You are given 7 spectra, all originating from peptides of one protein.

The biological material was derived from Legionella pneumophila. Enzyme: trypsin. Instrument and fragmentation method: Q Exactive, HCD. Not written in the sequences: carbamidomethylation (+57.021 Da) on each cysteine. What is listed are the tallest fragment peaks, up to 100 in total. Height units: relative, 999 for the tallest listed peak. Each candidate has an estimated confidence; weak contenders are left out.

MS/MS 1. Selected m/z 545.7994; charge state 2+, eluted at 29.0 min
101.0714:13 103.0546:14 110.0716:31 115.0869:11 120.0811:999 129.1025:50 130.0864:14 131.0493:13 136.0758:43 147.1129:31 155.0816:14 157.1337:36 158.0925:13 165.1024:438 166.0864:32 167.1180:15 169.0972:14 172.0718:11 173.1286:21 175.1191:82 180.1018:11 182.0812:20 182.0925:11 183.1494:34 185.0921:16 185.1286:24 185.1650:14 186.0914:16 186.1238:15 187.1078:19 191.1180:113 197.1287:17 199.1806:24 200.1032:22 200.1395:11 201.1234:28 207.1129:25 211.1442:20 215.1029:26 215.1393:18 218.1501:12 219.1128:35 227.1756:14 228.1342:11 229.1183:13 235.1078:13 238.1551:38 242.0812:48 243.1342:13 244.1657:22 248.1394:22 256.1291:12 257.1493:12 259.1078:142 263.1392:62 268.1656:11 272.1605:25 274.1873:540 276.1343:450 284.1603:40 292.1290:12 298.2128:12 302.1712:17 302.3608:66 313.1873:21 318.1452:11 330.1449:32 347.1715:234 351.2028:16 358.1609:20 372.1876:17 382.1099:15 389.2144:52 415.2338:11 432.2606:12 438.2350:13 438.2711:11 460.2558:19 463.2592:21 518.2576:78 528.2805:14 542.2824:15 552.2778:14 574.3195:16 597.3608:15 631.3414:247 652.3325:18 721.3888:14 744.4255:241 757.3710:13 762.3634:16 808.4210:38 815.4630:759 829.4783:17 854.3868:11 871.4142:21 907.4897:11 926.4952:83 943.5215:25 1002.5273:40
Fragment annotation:
101.0714,immonium Q
120.0811,immonium F
157.1337,internal AI-CO
158.0925,y1-NH3+
175.1191,y1+
185.1286,internal AI
187.1078,internal DV-CO
199.1806,internal II-CO
200.1032,internal QA
215.1029,internal DV
215.1393,internal IE-CO
227.1756,internal II
243.1342,internal IE
248.1394,a2+
259.1078,b2-NH3+
274.1873,y2+
276.1343,b2+
298.2128,internal AII
313.1873,internal QAI
330.1449,b3-NH3+
347.1715,b3+
358.1609,internal IED
372.1876,y3-NH3+
389.2144,y3+
432.2606,a4+
460.2558,b4+
463.2592,y8-H2O++
518.2576,y4+
631.3414,y5+
744.4255,y6+
815.4630,y7+
926.4952,y8-NH3+
943.5215,y8+
ID: FQAIIEDVR
Estimated confidence: high
Could also be: none

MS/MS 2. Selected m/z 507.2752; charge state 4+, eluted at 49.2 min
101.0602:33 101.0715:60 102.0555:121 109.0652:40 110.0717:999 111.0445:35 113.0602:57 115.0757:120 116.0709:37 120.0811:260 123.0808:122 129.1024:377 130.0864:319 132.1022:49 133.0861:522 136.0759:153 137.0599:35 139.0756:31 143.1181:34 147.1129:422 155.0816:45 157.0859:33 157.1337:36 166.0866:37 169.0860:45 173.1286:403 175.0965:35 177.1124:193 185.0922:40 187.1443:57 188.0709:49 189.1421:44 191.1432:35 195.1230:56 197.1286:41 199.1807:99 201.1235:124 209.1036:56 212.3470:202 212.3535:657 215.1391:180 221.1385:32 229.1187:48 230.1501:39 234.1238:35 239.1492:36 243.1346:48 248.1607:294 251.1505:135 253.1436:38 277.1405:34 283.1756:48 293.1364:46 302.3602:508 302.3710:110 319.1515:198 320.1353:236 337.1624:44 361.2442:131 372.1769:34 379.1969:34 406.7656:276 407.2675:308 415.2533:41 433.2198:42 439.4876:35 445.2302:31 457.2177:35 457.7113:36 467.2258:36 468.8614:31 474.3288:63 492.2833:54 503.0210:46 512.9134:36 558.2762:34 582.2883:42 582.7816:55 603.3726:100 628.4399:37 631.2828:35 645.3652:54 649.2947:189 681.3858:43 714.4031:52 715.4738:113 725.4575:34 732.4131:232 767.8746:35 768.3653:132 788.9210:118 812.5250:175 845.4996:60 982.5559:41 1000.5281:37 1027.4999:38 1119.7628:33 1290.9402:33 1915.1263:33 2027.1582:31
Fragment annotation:
101.0715,a1+
102.0555,immonium E
110.0717,immonium H
116.0709,y2-NH3++
129.1024,y1-H2O+
130.0864,y1-NH3+
147.1129,y1+
169.0860,b3++
230.1501,y2-H2O+
248.1607,y2+
319.1515,b3-H2O+
320.1353,b3-NH3+
337.1624,b3+
361.2442,y3+
372.1769,internal IEE
433.2198,b4-NH3+
445.2302,internal GHLH
457.2177,b9-H2O++
457.7113,b9-NH3++
467.2258,internal HLTD
474.3288,y4+
503.0210,precursor-NH3++++
582.2883,b11-H2O++
582.7816,b11-NH3++
603.3726,y5+
645.3652,y11++
649.2947,b6-NH3+
714.4031,y6-H2O+
732.4131,y6+
767.8746,b14-H2O++
768.3653,b14-NH3++
788.9210,y14++
845.4996,y7+
982.5559,y8+
1027.4999,b10-NH3+
ID: QAHLTDAGHLHIEELLTK
Estimated confidence: high
Could also be: none

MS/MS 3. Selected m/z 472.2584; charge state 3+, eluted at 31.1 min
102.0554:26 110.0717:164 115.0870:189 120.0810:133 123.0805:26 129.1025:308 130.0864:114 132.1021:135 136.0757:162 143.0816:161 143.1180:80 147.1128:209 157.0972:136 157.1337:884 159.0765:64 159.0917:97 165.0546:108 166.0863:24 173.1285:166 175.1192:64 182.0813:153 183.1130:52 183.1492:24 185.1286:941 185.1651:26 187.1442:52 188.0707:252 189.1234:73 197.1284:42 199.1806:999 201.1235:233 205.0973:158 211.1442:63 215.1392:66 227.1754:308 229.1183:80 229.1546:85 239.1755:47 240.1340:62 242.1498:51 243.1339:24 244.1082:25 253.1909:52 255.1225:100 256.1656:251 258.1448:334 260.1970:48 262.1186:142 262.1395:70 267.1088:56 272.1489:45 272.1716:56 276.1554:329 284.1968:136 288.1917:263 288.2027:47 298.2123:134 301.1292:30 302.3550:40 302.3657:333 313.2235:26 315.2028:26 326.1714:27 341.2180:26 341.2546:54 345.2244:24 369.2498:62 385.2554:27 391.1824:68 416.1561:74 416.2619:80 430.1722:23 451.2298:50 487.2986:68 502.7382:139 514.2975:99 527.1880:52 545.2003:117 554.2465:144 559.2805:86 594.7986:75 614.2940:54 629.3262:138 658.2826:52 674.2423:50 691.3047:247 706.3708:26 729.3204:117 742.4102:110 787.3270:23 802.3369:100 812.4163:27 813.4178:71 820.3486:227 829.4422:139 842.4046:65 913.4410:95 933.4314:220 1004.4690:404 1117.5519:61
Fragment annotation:
102.0554,immonium E
110.0717,immonium H
129.1025,y1-H2O+
130.0864,y1-NH3+
136.0757,immonium Y
147.1128,y1+
199.1806,a2+
227.1754,b2+
256.1656,internal ALA
258.1448,y2-H2O+
276.1554,y2+
298.2123,b3+
369.2498,internal LALA
391.1824,y3+
416.1561,internal HYD
430.1722,internal EHY
451.2298,internal AIEH
502.7382,y8++
545.2003,internal EHYD
554.2465,y4+
559.2805,y9++
594.7986,y10++
691.3047,y5+
802.3369,y6-H2O+
820.3486,y6+
933.4314,y7+
1004.4690,y8+
1117.5519,y9+
ID: ILALAIEHYDEK
Estimated confidence: high
Could also be: none

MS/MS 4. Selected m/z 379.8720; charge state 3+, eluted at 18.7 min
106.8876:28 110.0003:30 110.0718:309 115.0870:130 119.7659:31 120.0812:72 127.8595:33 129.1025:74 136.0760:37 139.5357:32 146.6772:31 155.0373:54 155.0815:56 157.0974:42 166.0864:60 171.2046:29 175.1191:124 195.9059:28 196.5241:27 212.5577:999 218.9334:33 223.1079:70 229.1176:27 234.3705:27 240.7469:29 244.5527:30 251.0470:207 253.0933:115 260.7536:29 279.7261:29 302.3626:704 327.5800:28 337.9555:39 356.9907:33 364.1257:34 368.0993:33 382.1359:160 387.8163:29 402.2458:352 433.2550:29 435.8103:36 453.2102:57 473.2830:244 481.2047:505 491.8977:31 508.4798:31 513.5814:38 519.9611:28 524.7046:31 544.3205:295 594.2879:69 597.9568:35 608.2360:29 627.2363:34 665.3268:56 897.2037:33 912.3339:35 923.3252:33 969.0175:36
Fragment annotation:
110.0718,immonium H
175.1191,y1+
253.0933,b2+
364.1257,b3-H2O+
382.1359,b3+
402.2458,y4+
453.2102,a4+
473.2830,y5+
481.2047,b4+
544.3205,y6+
594.2879,b5+
665.3268,b6+
ID: HDEVIAAGGLR
Estimated confidence: high
Could also be: none

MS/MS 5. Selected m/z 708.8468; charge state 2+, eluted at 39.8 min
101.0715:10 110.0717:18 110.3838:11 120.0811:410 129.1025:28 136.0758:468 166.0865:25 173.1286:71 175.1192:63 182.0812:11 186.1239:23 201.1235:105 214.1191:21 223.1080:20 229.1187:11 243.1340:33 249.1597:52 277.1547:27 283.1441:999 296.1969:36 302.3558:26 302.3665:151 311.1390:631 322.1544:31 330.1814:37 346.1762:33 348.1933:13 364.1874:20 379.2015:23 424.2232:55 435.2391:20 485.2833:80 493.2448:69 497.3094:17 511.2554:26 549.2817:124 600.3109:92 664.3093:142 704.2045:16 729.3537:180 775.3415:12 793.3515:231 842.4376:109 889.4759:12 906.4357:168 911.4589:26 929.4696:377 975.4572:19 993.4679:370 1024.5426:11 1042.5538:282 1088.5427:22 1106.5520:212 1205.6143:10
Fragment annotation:
120.0811,immonium F
136.0758,immonium Y
173.1286,internal LS-CO
175.1192,y1+
201.1235,internal LS
243.1340,internal LE
249.1597,internal YL-CO
277.1547,internal YL
283.1441,a2+
311.1390,b2+
322.1544,y2+
346.1762,internal YLS-H2O
364.1874,internal YLS
424.2232,b3+
435.2391,y3+
485.2833,y4-CH4SO+
493.2448,b4-H2O+
511.2554,b4+
549.2817,y4+
600.3109,y5-CH4SO+
664.3093,y5+
729.3537,y6-CH4SO+
775.3415,y6-H2O+
793.3515,y6+
842.4376,y7-CH4SO+
906.4357,y7+
929.4696,y8-CH4SO+
975.4572,y8-H2O+
993.4679,y8+
1042.5538,y9-CH4SO+
1088.5427,y9-H2O+
1106.5520,y9+
1205.6143,y10-CH4SO+
ID: FYLSLEDNLM[Oxidation]R
Estimated confidence: high
Could also be: none

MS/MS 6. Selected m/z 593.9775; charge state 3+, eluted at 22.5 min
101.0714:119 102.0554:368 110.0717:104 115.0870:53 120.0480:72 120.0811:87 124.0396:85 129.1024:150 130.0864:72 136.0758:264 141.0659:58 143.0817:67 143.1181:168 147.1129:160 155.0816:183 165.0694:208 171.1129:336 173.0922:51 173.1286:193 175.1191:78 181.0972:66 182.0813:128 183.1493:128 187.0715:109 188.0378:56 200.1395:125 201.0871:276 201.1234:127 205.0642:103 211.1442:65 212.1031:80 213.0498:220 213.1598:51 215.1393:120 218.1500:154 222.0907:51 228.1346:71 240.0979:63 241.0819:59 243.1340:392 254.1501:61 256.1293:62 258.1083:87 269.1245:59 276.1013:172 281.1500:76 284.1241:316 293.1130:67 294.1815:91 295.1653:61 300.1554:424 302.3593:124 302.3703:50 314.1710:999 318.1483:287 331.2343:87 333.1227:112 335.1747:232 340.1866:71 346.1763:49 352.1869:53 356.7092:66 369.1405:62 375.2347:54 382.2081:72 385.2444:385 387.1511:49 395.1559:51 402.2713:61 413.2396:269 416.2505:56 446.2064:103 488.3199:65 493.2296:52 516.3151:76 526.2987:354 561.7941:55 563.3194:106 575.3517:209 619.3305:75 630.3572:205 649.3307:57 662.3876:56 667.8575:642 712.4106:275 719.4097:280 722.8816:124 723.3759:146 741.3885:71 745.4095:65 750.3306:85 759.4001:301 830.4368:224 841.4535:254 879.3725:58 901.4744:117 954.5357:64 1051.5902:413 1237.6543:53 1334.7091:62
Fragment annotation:
101.0714,immonium Q
102.0554,immonium E
110.0717,immonium H
143.1181,a2+
171.1129,b2+
175.1191,y1+
254.1501,b3-CH4SO+
284.1241,internal PGE
318.1483,b3+
333.1227,internal GM[Oxidation]Q
340.1866,internal EPI
356.7092,y6++
375.2347,y3+
382.2081,b4-CH4SO+
446.2064,b4+
488.3199,y4+
526.2987,y9++
575.3517,y5+
619.3305,y11++
667.8575,y12++
712.4106,y6+
722.8816,y13-H2O++
723.3759,y13-NH3++
841.4535,y7+
954.5357,y8+
1051.5902,y9+
1237.6543,y11+
1334.7091,y12+
ID: LGM[Oxidation]QPGEPIEHSLVTR
Estimated confidence: high
Could also be: none

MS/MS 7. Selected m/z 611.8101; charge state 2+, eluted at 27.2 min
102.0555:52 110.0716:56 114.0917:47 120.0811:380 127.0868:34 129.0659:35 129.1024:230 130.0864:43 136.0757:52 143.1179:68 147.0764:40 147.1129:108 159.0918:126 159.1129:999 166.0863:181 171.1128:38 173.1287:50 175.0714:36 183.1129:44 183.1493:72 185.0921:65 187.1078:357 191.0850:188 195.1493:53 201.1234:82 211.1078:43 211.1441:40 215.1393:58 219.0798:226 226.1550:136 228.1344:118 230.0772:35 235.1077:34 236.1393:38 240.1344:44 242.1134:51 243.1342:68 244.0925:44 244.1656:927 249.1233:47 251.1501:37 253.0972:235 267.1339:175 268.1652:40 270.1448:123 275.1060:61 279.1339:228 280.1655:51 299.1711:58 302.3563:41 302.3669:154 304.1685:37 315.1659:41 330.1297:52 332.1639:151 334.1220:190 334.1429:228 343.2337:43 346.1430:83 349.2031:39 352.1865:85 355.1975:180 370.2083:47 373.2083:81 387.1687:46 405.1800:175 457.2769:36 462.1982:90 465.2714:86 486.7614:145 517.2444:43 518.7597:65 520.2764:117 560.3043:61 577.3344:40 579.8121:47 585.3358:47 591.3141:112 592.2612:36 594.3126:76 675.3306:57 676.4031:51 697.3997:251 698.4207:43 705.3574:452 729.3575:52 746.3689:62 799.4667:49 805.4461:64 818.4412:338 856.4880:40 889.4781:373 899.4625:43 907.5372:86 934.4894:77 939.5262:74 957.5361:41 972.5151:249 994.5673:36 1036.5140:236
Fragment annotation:
102.0555,immonium E
120.0811,immonium F
129.1024,y1-H2O+
130.0864,y1-NH3+
147.1129,y1+
159.1129,a2+
187.1078,b2+
191.0850,internal M[Oxidation]A-CO
219.0798,internal M[Oxidation]A
226.1550,y2-H2O+
228.1344,internal IN
244.1656,y2+
270.1448,b3-CH4SO+
299.1711,internal AIN
332.1639,internal M[Oxidation]AI
334.1429,b3+
355.1975,y3-H2O+
370.2083,internal AINA
373.2083,y3+
387.1687,b4-H2O+
405.1800,b4+
462.1982,internal NAFE
486.7614,y9-CH4SO++
518.7597,y9++
520.2764,y4+
579.8121,precursor-CH4SO++
591.3141,y5+
705.3574,y6+
818.4412,y7+
889.4781,y8+
972.5151,y9-CH4SO+
1036.5140,y9+
ID: SVM[Oxidation]AINAFEPK
Estimated confidence: high
Could also be: none

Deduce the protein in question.
Protein translocase subunit SecA (secA, Q5ZVH7).

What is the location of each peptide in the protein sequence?
SVMAINAFEPK (24-34), QAHLTDAGHLHIEELLTK (266-283), FQAIIEDVR (430-438), HDEVIAAGGLR (541-551), FYLSLEDNLMR (582-592), LGMQPGEPIEHSLVTR (606-621), ILALAIEHYDEK (735-746).

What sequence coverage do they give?
10% of the protein: 88 of 896 residues.